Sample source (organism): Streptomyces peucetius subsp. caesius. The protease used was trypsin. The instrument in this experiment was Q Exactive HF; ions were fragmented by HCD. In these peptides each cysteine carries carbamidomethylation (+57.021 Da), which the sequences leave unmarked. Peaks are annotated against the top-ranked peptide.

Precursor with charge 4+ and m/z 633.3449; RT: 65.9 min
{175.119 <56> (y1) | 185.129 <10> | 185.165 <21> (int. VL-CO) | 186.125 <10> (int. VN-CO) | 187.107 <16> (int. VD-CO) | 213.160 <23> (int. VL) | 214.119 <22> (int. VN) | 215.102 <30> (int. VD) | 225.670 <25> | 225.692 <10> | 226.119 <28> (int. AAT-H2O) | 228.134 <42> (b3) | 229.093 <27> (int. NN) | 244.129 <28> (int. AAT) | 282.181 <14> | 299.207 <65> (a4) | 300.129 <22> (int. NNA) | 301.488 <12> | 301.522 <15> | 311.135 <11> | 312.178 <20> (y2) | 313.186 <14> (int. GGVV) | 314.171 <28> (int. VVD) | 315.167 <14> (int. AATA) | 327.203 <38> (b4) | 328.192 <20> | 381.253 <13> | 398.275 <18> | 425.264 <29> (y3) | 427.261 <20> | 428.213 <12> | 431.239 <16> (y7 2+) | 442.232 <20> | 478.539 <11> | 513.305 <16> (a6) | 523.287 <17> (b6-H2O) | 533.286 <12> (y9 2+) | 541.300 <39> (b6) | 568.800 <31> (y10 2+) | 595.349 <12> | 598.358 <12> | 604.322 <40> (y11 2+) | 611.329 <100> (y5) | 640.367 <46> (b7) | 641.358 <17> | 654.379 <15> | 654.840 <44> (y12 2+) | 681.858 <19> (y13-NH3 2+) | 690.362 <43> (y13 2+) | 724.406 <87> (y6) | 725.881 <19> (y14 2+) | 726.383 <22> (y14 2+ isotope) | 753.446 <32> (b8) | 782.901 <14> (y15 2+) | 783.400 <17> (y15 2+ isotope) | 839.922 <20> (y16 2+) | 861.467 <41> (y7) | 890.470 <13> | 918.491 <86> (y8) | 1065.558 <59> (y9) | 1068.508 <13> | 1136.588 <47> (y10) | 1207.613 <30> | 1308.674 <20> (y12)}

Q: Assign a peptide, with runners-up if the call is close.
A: LGGVVDVLVNNAATAAFGHLGELHR - very high

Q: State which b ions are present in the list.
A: b3, b4, b6, b7 and b8.

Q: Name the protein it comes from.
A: Daunorubicin-doxorubicin polyketide synthase (dnrH, Q54810), residues 76 to 100.